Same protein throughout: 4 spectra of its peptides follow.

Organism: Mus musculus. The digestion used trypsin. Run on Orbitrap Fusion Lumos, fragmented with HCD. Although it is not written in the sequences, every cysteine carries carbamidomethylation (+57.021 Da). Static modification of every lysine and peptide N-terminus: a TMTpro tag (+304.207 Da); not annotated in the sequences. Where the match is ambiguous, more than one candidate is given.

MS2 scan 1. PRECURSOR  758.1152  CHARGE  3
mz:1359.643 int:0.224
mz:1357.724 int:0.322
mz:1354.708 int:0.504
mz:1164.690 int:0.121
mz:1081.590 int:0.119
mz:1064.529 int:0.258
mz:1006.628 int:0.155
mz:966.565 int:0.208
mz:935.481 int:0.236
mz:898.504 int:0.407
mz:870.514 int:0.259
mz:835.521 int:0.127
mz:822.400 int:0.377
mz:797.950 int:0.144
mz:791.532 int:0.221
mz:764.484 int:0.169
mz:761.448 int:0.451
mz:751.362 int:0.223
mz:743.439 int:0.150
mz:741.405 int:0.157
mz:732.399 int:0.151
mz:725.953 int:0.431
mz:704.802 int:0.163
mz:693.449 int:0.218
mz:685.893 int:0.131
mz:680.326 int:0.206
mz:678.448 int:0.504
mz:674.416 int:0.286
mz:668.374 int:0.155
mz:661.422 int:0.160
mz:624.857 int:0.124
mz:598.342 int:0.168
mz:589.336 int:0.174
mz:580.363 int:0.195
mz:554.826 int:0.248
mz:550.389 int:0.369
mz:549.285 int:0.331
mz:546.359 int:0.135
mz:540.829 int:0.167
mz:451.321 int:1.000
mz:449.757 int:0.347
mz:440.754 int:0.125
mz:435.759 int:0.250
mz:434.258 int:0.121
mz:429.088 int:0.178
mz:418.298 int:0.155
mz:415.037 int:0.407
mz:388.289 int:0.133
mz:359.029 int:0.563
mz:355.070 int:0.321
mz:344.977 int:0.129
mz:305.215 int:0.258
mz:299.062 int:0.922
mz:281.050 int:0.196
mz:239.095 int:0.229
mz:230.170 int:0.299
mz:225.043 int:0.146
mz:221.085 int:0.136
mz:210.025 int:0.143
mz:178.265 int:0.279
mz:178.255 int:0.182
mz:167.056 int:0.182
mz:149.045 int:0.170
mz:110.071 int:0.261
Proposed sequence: LQQSHPLSASQIQVK (0.99)
Fragment matches: immonium H 110.071, whole tag 305.215, b1 418.298, b5-H2O++ 440.754, b5++ 449.757, y1 451.321, b2 546.359, y2 550.389, b7++ 554.826, b8-H2O++ 589.336, b8++ 598.342, b9-H2O++ 624.857, y3-NH3 661.422, b10-H2O++ 668.374, b3 674.416, y3 678.448, b11-H2O++ 732.399, b11++ 741.405, b4-H2O 743.439, b4 761.448, y4 791.532, b12++ 797.950, a5 870.514, b5 898.504, y6 1006.628, y8 1164.690

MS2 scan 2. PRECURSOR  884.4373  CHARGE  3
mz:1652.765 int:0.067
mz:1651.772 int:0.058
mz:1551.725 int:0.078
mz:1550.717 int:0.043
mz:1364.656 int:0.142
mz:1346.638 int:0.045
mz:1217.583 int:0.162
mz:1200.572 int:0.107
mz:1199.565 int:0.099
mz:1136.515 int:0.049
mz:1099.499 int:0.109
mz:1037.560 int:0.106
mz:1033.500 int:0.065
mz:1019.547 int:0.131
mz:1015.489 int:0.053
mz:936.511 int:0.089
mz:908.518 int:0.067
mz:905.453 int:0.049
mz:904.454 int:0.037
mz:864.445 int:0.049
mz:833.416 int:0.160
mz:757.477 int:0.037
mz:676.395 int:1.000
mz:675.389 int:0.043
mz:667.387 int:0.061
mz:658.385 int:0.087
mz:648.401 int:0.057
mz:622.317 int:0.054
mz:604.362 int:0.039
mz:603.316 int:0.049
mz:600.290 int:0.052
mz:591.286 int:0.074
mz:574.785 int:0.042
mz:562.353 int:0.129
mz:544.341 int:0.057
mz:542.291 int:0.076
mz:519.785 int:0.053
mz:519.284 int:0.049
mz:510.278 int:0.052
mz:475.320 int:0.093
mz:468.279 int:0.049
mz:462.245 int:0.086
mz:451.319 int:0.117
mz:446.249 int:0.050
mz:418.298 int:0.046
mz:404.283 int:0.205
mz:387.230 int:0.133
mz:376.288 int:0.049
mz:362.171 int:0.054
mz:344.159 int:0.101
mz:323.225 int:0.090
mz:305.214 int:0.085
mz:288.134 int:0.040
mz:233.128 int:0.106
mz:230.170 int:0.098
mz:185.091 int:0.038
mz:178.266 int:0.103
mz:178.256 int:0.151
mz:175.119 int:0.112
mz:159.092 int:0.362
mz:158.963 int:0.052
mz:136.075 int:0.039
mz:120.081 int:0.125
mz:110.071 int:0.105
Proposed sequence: VASNPYTWFTM(ox)EALEETWR (0.90)
Fragment matches: immonium F 120.081, immonium Y 136.075, immonium W 159.092, y1 175.119, int TW 288.134, whole tag 305.214, int PYT-H2O 344.159, int PYT 362.171, a1 376.288, b1 404.283, y3 462.245, b2 475.320, b3-H2O 544.341, b3 562.353, y4 591.286, a4 648.401, b4-H2O 658.385, b4 676.395, y6 833.416, y7 904.454, a6 908.518, b6 936.511, y8-H2O 1015.489, b7-H2O 1019.547, y8 1033.500, b7 1037.560, y10-CH4SO 1217.583, y11-CH4SO 1364.656, y13-CH4SO 1651.772, y13-CH4SO M+1 1652.765

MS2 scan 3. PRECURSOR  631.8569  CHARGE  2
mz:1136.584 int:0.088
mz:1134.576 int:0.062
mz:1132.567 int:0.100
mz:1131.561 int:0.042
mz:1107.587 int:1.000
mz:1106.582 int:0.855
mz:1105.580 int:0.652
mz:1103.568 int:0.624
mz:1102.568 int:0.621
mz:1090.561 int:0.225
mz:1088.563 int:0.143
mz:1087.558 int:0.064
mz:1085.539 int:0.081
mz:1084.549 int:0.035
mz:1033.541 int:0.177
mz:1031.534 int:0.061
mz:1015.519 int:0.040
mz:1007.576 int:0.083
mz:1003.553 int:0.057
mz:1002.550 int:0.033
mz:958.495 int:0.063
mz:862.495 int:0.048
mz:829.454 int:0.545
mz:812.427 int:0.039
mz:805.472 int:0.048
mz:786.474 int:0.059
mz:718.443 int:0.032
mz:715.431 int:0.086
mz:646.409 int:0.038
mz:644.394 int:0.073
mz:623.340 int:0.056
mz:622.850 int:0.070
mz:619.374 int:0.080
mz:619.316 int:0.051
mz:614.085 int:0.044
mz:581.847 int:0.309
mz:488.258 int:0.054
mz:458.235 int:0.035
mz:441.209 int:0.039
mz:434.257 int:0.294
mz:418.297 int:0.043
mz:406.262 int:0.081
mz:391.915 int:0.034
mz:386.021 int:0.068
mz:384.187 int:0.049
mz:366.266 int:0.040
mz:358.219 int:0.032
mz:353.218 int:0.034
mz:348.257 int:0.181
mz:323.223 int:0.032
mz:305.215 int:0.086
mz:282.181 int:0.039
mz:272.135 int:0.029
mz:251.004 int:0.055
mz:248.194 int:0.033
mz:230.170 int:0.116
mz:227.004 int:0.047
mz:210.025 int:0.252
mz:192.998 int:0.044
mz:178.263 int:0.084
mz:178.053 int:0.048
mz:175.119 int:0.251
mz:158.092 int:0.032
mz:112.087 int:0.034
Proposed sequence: EPIAASTNR (0.99)
Fragment matches: immonium R-NH3 112.087, y1-NH3 158.092, y1 175.119, y2-NH3 272.135, whole tag 305.215, a1 406.262, b1 434.257, y6 619.316, precursor-H2O++ 622.850, precursor-NH3++ 623.340, b3 644.394, b4 715.431, b5 786.474, y8-NH3 812.427, y8 829.454

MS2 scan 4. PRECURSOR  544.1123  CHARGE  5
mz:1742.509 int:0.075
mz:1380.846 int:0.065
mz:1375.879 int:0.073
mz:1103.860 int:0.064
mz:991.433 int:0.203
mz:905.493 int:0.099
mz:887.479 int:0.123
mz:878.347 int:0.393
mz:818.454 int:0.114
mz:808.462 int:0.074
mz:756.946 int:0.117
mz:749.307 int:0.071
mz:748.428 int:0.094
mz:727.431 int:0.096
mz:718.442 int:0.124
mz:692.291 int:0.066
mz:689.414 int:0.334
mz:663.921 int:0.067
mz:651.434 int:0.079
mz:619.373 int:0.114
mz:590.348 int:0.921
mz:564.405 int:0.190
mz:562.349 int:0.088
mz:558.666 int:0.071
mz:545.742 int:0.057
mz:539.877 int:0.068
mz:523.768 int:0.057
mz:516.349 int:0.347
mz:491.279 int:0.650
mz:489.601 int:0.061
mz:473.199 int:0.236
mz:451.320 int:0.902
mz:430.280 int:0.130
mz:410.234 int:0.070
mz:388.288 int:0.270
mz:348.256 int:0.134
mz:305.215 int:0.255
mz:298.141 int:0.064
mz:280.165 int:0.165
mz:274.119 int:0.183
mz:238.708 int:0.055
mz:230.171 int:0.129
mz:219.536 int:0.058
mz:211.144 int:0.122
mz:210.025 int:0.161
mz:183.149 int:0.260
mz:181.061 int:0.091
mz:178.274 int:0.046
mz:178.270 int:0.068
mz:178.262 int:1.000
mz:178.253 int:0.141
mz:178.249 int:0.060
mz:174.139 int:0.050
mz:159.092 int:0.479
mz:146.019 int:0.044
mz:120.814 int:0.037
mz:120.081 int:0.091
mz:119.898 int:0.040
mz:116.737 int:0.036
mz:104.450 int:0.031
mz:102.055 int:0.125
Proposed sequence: ADVVESWIGEKENSLK (0.99)
Fragment matches: immonium E 102.055, immonium W 159.092, int SW 274.119, whole tag 305.215, a1 348.256, y1 451.320, b2 491.279, a3 562.349, y2 564.405, b3 590.348, int GEK 619.373, y3 651.434, y6++ 663.921, b4 689.414, y8-NH3++ 748.428, y8++ 756.946, b5 818.454, b6-H2O 887.479, b6 905.493

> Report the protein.
Spectrin alpha chain, non-erythrocytic 1 (Sptan1, P16546).